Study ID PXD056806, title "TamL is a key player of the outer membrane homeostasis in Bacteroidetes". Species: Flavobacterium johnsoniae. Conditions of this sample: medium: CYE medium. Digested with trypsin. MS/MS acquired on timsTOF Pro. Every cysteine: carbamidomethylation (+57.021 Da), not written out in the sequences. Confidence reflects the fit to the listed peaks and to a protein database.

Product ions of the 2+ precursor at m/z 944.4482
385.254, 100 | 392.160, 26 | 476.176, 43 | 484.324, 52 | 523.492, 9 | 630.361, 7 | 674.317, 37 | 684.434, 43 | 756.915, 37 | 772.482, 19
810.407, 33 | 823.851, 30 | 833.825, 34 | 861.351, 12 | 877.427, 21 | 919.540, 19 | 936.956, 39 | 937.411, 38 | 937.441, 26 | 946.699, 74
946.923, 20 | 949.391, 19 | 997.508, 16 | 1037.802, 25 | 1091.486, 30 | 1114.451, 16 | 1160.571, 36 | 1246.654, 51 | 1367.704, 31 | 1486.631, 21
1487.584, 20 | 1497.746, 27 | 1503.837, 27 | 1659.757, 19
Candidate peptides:
#1 NNYEYGDGGFSSLVPIR [highly likely]
Formula: C84H122N22O28 | Calculated mass: 1886.8799 Da | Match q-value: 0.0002 | Precursor neutral mass: 1886.882 Da | Residues whose order the peaks leave open: N1-Y3, Y5-S11, S12-L13, P15-R17
Ion assignments: 385.254 y3+ | 484.324 y4+ | 684.434 y6+ | 1367.704 y13+ | 392.160 b3+ | 1486.631 b14-NH3+